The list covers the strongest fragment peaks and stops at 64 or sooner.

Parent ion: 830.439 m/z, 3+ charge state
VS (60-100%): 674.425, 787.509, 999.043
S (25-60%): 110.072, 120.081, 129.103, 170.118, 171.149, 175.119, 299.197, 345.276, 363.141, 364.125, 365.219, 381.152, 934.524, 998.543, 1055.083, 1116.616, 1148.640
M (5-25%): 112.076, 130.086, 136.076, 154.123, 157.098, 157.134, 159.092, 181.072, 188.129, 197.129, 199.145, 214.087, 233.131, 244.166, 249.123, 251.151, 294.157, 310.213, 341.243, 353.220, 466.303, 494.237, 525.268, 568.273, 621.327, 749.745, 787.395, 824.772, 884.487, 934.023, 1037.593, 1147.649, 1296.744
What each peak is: 175.119 is y1, 1296.744 is y12, 884.487 is y15++, 934.023 is y16++, 998.543 is y17++, 1055.083 is y18++, 381.152 is b3, 494.237 is b4, 363.141 is b3-H2O, 364.125 is b3-NH3, 824.772 is precursor-NH3+++, 110.072 is imm. H, 159.092 is imm. W, 999.043 is y17++ 13C
Peptide: ENHIEVWERPLSNLAWAVAVR
Confidence: strong
Alternative assignments: nothing close
PTMs: none | Molecular formula: C113H173N33O31 | Theoretical neutral mass: 2488.2975 Da | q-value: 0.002 | Species: Mus musculus | Neutral mass: 2488.295 Da | Residues whose order the peaks leave open: E1-H3, W7-R9, P10-V20

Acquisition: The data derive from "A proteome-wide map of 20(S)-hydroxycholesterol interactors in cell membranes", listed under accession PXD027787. Sample organism: Mus musculus. Protein digestion was performed with trypsin. Precursors were fragmented using HCD.